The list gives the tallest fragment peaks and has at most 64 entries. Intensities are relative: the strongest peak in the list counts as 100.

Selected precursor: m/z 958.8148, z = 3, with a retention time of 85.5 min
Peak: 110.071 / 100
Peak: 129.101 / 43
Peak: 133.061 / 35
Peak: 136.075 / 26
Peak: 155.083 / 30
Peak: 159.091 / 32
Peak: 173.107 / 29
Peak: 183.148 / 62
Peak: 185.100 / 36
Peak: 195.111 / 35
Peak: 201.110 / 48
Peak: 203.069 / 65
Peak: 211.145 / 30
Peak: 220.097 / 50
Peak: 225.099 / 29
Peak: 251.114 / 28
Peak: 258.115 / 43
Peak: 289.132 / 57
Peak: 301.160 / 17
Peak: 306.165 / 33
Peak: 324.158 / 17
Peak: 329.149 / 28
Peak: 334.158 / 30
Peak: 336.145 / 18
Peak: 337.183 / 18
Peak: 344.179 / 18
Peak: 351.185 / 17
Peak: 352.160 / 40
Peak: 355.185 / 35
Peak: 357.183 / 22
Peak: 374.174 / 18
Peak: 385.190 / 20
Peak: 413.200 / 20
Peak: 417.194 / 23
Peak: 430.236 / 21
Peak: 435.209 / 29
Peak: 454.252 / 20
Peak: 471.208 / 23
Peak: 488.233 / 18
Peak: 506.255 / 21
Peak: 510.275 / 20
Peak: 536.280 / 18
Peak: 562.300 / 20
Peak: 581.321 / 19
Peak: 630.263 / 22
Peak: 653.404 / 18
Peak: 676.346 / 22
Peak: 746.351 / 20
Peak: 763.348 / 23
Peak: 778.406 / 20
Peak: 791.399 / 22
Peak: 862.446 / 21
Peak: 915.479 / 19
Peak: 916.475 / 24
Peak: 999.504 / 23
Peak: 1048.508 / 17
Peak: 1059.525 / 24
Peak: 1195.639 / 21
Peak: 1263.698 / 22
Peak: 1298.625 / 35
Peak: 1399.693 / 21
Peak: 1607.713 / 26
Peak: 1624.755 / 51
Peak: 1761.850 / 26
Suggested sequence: WFTAQEAKDYGLVDHVITLAEGPISN
Estimated confidence: 90%
Modifications: none; Bond coverage: 9 of 25; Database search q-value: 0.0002; Source protein: ATP-dependent Clp protease proteolytic subunit 2 (clpP2, Q8NN01); Protein's organism: Corynebacterium glutamicum; Neutral mass: 2873.423 Da; Order not fixed by the main ion series: W1-F2, Q5-E6, A7-D14, V16-G22, P23-I24
Ions assigned: Imm-H 110.071, y1 133.061, Imm-Y 136.075, Imm-W 159.091, y2-NH3 203.069, y2 220.097, a2 306.165, internal AQE 329.149, b2 334.158, y4-NH3 413.200, b3-H2O 417.194, y4 430.236, b3 435.209, b4-H2O 488.233, b4 506.255, b6 763.348, b14 1624.755, b15 1761.850

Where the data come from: Origin (species): Corynebacterium glutamicum ATCC 13032. Cells disrupted by bead beating; soluble proteins digested in solution with trypsin; ultrafiltered through a 10 kDa filter; nanoLC-MS/MS shotgun (DDA) and SWATH-MS on a TripleTOF 6600. Sample conditions: strain: ATCC 13032; genotype: wild type; material: cells; medium: glucose minimal medium; time: late exponential phase; treatment: regular iron; dose: 36 µM iron. Peptides were generated by digestion with trypsin. Analysis was carried out on TripleTOF 6600.